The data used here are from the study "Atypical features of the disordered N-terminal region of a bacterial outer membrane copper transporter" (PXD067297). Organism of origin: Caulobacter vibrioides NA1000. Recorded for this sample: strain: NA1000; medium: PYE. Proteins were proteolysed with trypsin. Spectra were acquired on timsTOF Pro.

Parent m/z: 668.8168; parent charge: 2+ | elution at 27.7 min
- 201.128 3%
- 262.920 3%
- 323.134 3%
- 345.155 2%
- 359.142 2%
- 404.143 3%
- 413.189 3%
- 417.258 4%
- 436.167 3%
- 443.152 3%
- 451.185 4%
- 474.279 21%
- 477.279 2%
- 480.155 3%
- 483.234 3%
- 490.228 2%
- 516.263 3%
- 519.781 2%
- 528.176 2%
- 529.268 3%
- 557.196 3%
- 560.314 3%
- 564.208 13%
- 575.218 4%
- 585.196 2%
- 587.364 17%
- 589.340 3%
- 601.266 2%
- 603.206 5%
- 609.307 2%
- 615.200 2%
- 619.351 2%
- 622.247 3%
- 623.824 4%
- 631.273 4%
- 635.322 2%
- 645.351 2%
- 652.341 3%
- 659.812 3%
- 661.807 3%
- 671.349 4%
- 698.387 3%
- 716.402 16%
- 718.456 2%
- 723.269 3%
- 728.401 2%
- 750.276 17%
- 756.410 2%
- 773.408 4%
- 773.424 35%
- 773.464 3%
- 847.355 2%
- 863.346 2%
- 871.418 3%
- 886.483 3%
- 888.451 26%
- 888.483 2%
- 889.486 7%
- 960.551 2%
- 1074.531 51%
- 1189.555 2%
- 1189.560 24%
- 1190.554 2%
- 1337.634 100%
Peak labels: 417.258 -> y3; 474.279 -> y4; 564.208 -> b4; 587.364 -> y5; 659.812 -> parent-H2O++; 698.387 -> y6-H2O; 716.402 -> y6; 750.276 -> b6; 773.424 -> y7; 863.346 -> b7; 871.418 -> y8-NH3; 888.451 -> y8; 1074.531 -> y9; 1189.560 -> y10; 1190.554 -> y10 M+1
Best match: FDWDGEIGGK(cam)R (0.70); none of these (0.30)